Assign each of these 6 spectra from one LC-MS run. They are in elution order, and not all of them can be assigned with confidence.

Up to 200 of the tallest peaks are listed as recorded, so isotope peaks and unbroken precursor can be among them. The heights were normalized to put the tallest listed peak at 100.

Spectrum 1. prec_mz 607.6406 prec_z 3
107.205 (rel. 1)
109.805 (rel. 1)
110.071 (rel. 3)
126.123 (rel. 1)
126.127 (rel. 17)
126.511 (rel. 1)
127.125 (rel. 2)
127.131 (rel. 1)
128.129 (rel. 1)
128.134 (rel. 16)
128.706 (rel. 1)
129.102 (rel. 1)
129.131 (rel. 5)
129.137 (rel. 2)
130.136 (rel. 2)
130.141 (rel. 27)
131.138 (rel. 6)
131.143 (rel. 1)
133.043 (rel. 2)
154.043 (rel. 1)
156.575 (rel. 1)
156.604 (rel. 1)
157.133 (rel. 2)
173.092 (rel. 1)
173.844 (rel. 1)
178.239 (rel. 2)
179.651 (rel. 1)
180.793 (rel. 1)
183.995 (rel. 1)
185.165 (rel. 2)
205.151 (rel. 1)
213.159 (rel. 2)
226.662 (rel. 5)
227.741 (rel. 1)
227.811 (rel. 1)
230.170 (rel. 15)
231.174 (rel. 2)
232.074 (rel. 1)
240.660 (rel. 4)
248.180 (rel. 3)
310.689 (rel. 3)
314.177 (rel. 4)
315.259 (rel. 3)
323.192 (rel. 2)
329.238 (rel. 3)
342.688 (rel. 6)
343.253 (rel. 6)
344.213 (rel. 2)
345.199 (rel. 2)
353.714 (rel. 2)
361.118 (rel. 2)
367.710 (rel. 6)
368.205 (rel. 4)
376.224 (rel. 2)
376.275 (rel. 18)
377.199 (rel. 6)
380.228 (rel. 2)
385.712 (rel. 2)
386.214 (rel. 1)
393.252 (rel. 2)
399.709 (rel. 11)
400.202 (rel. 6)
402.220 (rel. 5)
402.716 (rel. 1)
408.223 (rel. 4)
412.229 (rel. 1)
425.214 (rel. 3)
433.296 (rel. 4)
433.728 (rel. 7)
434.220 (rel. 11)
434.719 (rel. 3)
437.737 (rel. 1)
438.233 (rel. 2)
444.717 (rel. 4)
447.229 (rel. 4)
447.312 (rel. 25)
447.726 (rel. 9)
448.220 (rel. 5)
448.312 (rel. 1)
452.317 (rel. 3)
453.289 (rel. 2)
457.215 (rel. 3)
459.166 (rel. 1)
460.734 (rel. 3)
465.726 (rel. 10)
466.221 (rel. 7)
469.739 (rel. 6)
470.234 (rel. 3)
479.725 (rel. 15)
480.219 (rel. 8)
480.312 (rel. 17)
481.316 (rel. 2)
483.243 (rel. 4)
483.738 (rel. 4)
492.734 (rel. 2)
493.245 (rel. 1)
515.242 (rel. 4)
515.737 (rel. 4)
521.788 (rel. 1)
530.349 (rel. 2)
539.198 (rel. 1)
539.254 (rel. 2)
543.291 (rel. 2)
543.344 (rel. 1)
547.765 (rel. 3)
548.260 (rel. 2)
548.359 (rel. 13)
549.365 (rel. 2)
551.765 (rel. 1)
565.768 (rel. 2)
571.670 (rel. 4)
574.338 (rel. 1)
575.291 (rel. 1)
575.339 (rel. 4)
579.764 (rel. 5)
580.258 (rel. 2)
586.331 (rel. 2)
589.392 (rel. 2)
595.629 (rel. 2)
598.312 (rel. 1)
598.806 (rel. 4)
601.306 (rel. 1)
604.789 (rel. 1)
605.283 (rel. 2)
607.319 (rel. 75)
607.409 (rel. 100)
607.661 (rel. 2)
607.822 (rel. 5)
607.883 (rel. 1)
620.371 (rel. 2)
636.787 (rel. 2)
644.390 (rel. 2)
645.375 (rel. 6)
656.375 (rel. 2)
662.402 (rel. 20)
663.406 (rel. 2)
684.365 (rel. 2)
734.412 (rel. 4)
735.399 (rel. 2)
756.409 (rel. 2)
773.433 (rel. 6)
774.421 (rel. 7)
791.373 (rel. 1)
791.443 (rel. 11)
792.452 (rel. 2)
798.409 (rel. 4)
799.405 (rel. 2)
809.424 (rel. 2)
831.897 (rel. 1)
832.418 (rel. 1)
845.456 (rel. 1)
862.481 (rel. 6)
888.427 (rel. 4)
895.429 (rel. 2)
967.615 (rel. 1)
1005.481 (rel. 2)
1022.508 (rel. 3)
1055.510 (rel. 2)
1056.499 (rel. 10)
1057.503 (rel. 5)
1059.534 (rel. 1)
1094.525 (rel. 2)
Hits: {"(tmt)-IHM(ox)GNC(cam)AENTAK(tmt) at M+1": "high, 90%"}
Peak labels: 110.071 -> immonium H, 126.123 -> reporter ion, 126.127 -> reporter ion, 127.125 -> reporter ion, 127.131 -> reporter ion, 128.129 -> reporter ion, 128.134 -> reporter ion, 129.131 -> reporter ion, 129.137 -> reporter ion, 130.136 -> reporter ion, 130.141 -> reporter ion, 131.138 -> reporter ion, 131.143 -> reporter ion, 133.043 -> immonium C(cam), 173.092 -> internal TA, 230.170 -> tag ion, 231.174 -> tag ion M+1, 232.074 -> internal C(cam)A, 240.660 -> b2++, 314.177 -> b3++, 315.259 -> a1, 323.192 -> y4-NH3++, 342.688 -> b4++, 343.253 -> b1, 361.118 -> internal C(cam)AE, 376.275 -> y1, 399.709 -> b5++, 447.312 -> y2, 448.312 -> y2 M+1, 452.317 -> a2, 479.725 -> b6++, 480.312 -> b2, 481.316 -> b2 M+1, 515.242 -> b7++, 530.349 -> y3-H2O, 548.359 -> y3, 549.365 -> y3 M+1, 579.764 -> b8++, 601.306 -> prec-H2O+++, 620.371 -> b4-CH4SO, 636.787 -> b9++, 644.390 -> y4-H2O, 645.375 -> y4-NH3, 656.375 -> a4, 662.402 -> y4, 663.406 -> y4 M+1, 684.365 -> b4, 734.412 -> b5-CH4SO, 773.433 -> y5-H2O, 774.421 -> y5-NH3, 791.443 -> y5, 792.452 -> y5 M+1, 798.409 -> b5, 845.456 -> y6-NH3, 862.481 -> y6, 1005.481 -> y7-NH3, 1022.508 -> y7, 1094.525 -> b8-CH4SO

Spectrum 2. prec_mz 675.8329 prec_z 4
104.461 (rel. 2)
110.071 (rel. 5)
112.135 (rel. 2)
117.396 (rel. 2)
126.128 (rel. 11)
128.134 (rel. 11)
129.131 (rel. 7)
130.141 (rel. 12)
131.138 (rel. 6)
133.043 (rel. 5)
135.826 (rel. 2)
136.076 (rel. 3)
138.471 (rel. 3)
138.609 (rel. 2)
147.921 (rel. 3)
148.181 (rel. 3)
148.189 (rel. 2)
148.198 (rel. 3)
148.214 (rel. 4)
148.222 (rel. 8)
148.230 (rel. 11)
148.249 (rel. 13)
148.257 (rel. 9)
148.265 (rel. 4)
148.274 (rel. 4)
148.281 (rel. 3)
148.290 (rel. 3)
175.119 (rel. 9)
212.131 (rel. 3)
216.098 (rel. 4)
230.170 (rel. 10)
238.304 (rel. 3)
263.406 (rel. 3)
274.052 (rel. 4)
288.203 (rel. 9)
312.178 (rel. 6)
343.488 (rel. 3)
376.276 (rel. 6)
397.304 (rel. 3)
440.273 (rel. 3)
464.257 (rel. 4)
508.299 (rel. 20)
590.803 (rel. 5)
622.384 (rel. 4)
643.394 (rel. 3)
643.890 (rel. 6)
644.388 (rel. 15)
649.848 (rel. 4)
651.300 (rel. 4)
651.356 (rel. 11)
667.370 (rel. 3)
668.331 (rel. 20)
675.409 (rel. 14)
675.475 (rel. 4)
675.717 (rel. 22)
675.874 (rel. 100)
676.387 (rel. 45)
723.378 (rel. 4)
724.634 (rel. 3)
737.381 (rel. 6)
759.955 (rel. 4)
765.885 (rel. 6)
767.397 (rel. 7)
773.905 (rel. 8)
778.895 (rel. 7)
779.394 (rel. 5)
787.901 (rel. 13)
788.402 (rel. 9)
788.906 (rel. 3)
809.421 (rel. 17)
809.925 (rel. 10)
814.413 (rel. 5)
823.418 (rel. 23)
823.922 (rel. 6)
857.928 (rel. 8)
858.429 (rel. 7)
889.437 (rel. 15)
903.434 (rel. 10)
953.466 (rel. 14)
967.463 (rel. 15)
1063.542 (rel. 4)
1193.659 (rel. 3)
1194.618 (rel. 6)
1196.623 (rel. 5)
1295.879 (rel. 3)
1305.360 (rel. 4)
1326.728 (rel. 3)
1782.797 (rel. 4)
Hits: {"ALDEGRVREVFGSGTAC(cam)QVC(cam)PVHR": "high, 90%"}
Peak labels: 110.071 -> immonium H, 126.128 -> reporter ion, 128.134 -> reporter ion, 129.131 -> reporter ion, 130.141 -> reporter ion, 131.138 -> reporter ion, 133.043 -> immonium C(cam), 175.119 -> y1, 312.178 -> y2, 508.299 -> y4, 651.300 -> y5-NH3, 668.331 -> y5, 723.378 -> b7-H2O, 737.381 -> b14++, 767.397 -> y6, 778.895 -> b15-H2O++, 779.394 -> b15-H2O++ M+1, 787.901 -> b15++, 788.402 -> b15++ M+1, 788.906 -> b15++ M+2, 814.413 -> b16-H2O++, 823.418 -> b16++, 823.922 -> b16++ M+1, 903.434 -> b17++, 967.463 -> b18++

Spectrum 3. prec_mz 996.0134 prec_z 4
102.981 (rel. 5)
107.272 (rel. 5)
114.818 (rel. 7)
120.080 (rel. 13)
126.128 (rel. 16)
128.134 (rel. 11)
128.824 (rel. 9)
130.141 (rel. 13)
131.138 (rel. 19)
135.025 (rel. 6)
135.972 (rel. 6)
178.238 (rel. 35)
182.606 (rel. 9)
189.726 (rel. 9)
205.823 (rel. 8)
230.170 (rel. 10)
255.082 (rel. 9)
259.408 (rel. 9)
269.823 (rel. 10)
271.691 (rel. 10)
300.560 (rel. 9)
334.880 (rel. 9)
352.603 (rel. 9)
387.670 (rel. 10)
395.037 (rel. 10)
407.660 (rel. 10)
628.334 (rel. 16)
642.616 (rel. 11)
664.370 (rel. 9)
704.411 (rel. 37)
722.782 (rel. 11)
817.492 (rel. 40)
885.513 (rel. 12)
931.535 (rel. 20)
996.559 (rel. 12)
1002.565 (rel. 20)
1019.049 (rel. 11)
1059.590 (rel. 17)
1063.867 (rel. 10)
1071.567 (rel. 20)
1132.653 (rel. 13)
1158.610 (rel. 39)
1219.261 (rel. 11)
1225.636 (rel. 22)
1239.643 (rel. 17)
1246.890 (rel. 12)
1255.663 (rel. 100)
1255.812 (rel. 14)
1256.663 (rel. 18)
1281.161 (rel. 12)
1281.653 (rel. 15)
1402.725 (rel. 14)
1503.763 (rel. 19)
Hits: {"RVYATILNAGTNTDGC(cam)K(tmt)EQGVTFPSGEVQEQLIR": "high, 90%"}
Peak labels: 120.080 -> b2-NH3++, 126.128 -> reporter ion, 128.134 -> reporter ion, 130.141 -> reporter ion, 131.138 -> reporter ion, 230.170 -> tag ion, 628.334 -> y11++, 704.411 -> b6, 817.492 -> b7, 885.513 -> y7, 931.535 -> b8, 1002.565 -> b9, 1059.590 -> b10, 1071.567 -> y9, 1158.610 -> y10, 1239.643 -> b21++, 1255.663 -> y11, 1256.663 -> y11 M+1, 1281.161 -> b22-H2O++, 1281.653 -> b22-H2O++ M+1, 1402.725 -> y12, 1503.763 -> y13

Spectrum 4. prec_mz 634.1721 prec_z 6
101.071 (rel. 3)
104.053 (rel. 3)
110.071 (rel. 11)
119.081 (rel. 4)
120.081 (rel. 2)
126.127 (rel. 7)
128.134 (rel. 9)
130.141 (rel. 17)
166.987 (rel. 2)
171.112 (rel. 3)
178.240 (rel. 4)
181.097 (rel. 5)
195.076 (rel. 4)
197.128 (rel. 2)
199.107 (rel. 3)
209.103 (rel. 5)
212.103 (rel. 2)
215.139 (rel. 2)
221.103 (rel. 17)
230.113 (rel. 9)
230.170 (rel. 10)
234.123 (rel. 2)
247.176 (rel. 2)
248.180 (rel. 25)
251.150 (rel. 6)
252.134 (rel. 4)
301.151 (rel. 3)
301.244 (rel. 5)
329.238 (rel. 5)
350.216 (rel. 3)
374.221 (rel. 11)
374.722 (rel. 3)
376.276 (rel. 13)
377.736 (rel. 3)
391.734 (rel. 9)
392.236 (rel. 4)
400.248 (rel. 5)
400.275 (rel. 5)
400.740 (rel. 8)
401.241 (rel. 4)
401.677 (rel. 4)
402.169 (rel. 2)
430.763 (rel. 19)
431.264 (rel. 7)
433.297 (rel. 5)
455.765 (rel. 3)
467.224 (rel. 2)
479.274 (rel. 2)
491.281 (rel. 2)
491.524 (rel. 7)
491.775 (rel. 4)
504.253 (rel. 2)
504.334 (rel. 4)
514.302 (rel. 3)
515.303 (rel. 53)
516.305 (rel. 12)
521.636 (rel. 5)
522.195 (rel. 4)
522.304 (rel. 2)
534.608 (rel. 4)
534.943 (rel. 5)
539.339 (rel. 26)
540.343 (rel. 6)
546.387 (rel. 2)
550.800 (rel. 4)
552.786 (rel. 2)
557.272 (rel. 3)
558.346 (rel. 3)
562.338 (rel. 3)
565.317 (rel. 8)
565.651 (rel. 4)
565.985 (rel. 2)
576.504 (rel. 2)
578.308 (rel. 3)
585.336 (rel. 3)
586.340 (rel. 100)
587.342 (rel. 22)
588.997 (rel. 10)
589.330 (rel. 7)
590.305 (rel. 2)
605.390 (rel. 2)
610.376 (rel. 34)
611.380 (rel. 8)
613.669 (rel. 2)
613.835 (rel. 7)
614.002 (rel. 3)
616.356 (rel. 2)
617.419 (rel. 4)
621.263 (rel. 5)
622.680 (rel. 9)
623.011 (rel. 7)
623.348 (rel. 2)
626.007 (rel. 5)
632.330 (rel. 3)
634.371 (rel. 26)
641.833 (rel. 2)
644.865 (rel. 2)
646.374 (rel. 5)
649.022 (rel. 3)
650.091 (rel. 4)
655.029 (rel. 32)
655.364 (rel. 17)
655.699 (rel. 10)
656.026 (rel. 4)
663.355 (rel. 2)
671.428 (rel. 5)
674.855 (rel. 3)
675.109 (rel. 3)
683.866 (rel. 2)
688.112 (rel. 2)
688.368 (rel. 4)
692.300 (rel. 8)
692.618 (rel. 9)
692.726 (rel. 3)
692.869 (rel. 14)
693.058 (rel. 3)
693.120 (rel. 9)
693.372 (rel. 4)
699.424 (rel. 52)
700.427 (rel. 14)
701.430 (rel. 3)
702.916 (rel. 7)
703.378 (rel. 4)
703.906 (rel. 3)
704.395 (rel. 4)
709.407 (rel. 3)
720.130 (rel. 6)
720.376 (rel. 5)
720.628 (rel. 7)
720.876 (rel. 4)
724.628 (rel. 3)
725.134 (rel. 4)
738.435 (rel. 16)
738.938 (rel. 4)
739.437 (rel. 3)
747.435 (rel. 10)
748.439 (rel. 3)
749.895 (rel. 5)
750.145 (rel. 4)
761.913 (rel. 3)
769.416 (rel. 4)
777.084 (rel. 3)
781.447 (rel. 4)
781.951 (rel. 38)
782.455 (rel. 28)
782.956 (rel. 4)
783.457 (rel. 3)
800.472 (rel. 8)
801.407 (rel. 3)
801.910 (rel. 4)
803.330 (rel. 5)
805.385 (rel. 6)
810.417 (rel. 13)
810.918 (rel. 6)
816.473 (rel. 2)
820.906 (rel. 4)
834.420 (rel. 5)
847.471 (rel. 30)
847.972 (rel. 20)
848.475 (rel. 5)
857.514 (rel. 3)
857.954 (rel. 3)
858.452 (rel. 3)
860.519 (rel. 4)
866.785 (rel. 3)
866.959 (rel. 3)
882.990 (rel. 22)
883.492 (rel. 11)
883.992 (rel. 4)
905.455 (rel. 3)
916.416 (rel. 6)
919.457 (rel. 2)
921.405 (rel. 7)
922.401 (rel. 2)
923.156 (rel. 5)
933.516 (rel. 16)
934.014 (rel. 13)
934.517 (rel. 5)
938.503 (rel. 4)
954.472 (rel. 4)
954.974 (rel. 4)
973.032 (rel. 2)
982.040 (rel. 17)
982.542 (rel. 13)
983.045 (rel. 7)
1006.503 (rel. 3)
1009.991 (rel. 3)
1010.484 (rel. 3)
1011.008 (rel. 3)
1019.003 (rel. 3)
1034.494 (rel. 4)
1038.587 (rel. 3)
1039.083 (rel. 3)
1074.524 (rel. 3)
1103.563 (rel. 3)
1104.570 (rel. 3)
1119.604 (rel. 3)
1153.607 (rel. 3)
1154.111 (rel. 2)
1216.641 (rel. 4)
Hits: {"(tmt)-VADALTQAVAHMDDLPTAM(ox)SALSDLHAYK(tmt)LR at M+1": "low, 50%", "(tmt)-VADALTQAVAHM(ox)DDLPTAMSALSDLHAYK(tmt)LR at M+1": "very low, 5%"}
Peak labels (first sequence): 101.071 -> immonium Q, 104.053 -> immonium M, 110.071 -> immonium H, 126.127 -> reporter ion, 128.134 -> reporter ion, 130.141 -> reporter ion, 230.170 -> tag ion, 301.151 -> internal TQA, 301.244 -> a1, 329.238 -> b1, 400.275 -> b2, 515.303 -> b3, 516.305 -> b3 M+1, 558.346 -> a4, 586.340 -> b4, 587.342 -> b4 M+1, 644.865 -> b11-H2O++, 671.428 -> a5, 699.424 -> b5, 700.427 -> b5 M+1, 701.430 -> b5 M+2, 800.472 -> b6, 834.420 -> b14++, 866.959 -> y13-NH3++

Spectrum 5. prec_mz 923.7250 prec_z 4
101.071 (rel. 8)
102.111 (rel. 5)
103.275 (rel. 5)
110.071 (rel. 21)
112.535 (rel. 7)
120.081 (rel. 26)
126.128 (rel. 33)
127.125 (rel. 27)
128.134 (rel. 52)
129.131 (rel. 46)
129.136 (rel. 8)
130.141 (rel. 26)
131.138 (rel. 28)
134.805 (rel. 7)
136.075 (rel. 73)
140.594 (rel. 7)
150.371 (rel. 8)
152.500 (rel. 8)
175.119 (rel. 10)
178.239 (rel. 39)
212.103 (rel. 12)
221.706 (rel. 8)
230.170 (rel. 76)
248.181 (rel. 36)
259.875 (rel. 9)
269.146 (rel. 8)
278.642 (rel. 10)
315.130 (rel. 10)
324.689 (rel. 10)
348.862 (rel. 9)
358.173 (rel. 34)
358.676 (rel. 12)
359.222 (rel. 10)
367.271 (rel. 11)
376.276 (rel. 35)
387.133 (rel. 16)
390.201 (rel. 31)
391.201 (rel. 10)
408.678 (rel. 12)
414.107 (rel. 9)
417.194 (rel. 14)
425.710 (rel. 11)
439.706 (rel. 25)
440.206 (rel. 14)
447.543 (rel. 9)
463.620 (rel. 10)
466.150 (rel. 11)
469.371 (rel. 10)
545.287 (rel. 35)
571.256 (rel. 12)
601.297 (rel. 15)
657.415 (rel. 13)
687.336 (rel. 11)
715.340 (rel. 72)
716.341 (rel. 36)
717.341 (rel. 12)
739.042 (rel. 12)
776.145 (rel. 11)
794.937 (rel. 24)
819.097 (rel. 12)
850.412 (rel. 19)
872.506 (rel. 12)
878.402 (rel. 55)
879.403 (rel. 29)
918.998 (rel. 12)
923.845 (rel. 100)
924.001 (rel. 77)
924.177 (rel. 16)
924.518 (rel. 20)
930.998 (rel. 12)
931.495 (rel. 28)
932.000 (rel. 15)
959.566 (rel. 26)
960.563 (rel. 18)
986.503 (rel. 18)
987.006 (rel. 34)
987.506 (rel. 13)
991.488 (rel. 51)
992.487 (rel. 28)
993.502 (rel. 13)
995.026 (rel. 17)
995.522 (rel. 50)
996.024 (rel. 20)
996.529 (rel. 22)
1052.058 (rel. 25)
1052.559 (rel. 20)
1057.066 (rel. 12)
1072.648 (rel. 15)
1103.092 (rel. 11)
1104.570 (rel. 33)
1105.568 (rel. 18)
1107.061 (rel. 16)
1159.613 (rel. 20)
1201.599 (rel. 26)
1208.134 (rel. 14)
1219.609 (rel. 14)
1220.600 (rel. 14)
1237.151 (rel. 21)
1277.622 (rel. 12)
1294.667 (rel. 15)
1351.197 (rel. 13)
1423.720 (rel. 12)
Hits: {"(tmt)-C(cam)PNNYLLDGPNTIQC(cam)INSQWIGK(tmt)PIC(cam)R at M+2": "high, 85%", "(tmt)-C(cam)PNNYLLDGPNTIQC(cam)IN(deam)SQWIGK(tmt)PIC(cam)R at M+1": "very low, 5%"}
Peak labels (first sequence): 101.071 -> immonium Q, 126.128 -> reporter ion, 127.125 -> reporter ion, 128.134 -> reporter ion, 129.131 -> reporter ion, 129.136 -> reporter ion, 130.141 -> reporter ion, 131.138 -> reporter ion, 136.075 -> immonium Y, 175.119 -> y1, 230.170 -> tag ion, 390.201 -> b1, 391.201 -> internal NYL, 545.287 -> y4, 601.297 -> b3, 715.340 -> b4, 716.341 -> b4 M+1, 717.341 -> b4 M+2, 850.412 -> a5, 878.402 -> b5, 879.403 -> b5 M+1, 930.998 -> y13++, 931.495 -> y13++ M+1, 932.000 -> y13++ M+2, 959.566 -> y6, 960.563 -> y6 M+1, 986.503 -> y14-NH3++, 987.006 -> y14-NH3++ M+1, 987.506 -> y14-NH3++ M+2, 991.488 -> b6, 992.487 -> b6 M+1, 995.026 -> y14++, 995.522 -> y14++ M+1, 996.024 -> y14++ M+2, 996.529 -> y14++ M+3, 1072.648 -> y7, 1104.570 -> b7, 1105.568 -> b7 M+1, 1219.609 -> b8

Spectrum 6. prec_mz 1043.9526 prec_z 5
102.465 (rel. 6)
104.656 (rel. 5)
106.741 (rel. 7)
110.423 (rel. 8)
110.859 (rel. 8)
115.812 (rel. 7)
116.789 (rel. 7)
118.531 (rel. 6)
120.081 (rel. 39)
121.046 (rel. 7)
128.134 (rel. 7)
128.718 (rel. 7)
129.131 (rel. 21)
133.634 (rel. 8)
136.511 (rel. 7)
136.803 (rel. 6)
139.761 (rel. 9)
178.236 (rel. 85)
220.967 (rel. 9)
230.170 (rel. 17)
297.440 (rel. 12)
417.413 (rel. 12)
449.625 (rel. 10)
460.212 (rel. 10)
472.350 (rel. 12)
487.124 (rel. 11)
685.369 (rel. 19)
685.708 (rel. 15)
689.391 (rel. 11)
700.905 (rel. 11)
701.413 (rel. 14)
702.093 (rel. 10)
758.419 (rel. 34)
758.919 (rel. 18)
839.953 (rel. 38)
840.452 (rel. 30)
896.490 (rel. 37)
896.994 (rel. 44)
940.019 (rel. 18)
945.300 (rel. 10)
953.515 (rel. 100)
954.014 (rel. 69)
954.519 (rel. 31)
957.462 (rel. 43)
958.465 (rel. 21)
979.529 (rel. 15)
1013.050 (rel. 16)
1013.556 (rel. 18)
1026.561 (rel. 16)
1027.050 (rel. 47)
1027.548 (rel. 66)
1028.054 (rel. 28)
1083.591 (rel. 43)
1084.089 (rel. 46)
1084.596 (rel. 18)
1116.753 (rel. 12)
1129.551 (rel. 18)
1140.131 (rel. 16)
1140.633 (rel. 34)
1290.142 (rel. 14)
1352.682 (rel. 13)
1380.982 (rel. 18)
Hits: {"(tmt)-ILEDVK(tmt)EDDYLNFILFSGDVTTWK(tmt)DTLVQATPENIEEAR at M+1": "high, 90%"}
Peak labels: 120.081 -> immonium F, 128.134 -> reporter ion, 129.131 -> reporter ion, 230.170 -> tag ion, 700.905 -> b8++, 701.413 -> b8++ M+1, 758.419 -> b9++, 758.919 -> b9++ M+1, 839.953 -> b10++, 840.452 -> b10++ M+1, 896.490 -> b11++, 896.994 -> b11++ M+1, 953.515 -> b12++, 954.014 -> b12++ M+1, 954.519 -> b12++ M+2, 957.462 -> y8, 958.465 -> y8 M+1, 1013.050 -> y16-H2O++, 1013.556 -> y16-H2O++ M+1, 1027.050 -> b13++, 1027.548 -> b13++ M+1, 1028.054 -> b13++ M+2, 1083.591 -> b14++, 1084.089 -> b14++ M+1, 1084.596 -> b14++ M+2, 1129.551 -> y10, 1140.131 -> b15++, 1140.633 -> b15++ M+1

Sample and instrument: Origin (species): Felis catus. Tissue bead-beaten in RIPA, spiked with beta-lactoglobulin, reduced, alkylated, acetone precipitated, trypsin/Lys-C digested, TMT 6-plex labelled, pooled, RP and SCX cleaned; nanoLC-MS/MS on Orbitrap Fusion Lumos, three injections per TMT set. Sample conditions: material: kidney medulla. Proteins were subjected to digestion with trypsin. For these measurements the instrument was Orbitrap Fusion Lumos.